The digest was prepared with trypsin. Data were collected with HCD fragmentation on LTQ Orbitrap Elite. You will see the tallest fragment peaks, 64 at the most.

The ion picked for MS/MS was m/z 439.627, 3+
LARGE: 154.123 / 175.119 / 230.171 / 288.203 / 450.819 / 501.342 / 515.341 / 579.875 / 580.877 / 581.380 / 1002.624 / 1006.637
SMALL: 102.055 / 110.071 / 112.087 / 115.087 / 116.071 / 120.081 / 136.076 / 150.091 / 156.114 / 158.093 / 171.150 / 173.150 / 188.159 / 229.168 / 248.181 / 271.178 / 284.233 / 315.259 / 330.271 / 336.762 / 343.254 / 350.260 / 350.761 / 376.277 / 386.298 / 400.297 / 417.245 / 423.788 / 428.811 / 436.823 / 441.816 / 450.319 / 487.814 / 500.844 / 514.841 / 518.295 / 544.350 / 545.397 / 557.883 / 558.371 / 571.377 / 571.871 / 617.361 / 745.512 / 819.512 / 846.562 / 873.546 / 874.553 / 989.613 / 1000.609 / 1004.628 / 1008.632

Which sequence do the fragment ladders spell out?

Precursor at m/z 439.627 and 3+, hence neutral mass 1315.859 Da.

Start at 19.018 (water plus a proton) and follow the y series from the C-terminus:
y1 175.119: +156.101 = R
y2 288.203: +113.084 = L/I
y3 417.245: +129.042 = E
y4 518.295: +101.050 = T
y5 617.361: +99.066 = V
Last y ion to whole peptide (MH+): 699.51 = possibly K(+229.16) + L/I, after taking off the terminal +229.16

The steps fix [699.51 Da]VTELR, where a mass stands for residues that they leave open. Each L may be isoleucine.

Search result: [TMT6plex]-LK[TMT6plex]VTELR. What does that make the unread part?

Gap 699.51 -> [TMT6plex]-LK[TMT6plex] (699.505)
The peptide's calculated mass is 1315.859 Da.

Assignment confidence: 99%
Fragment annotation: [(175.12, "y1+ +R"), (288.20, "y2+ +L"), (417.25, "y3+ +E"), (518.30, "y4+ +T"), (617.36, "y5+ +V"), (487.81, "y6++ +K[TMT6plex]"), (343.25, "b1+ +[TMT6plex]-L"), (350.76, "b2++ +K[TMT6plex]"), (400.30, "b3++ +V"), (450.82, "b4++ +T"), (515.34, "b5++ +E"), (158.09, "y1-NH3+"), (271.18, "y2-NH3+"), (441.82, "b4-H2O++"), (315.26, "a1+"), (102.06, "immonium E"), (112.09, "immonium R-NH3"), (230.17, "tag ion")]